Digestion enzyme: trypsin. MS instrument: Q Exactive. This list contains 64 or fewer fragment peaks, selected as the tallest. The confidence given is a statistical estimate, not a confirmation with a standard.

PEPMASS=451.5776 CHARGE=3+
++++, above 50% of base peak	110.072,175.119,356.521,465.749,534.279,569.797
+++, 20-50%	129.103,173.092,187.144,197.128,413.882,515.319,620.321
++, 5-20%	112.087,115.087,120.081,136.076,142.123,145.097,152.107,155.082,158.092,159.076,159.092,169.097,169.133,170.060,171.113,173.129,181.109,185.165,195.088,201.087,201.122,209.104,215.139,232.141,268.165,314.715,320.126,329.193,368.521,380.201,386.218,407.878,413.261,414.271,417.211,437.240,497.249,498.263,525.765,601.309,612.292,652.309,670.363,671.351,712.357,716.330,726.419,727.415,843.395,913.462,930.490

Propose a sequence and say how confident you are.
LTAHGWTTRPGR, 99%

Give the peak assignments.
{"465.749": "y_8^2+", "175.119": "y_1", "569.797": "y_10^2+", "356.521": "y_9^3+", "110.072": "immonium H", "534.279": "y_9^2+", "620.321": "y_11^2+", "187.144": "a_2", "173.092": "int. TA", "413.882": "y_11^3+", "197.128": "b_2-18", "209.104": "int. AH", "195.088": "int. HG", "329.193": "y_3", "112.087": "immonium R-17", "159.092": "immonium W", "437.240": "y_7^2+", "525.765": "y_9-17^2+", "380.201": "y_10^3+", "158.092": "y_1-17", "232.141": "y_2", "913.462": "y_8-17", "145.097": "int. TA-28", "155.082": "int. PG", "215.139": "b_2", "181.109": "int. AH-28", "930.490": "y_8", "268.165": "b_3-18", "670.363": "y_6-17"}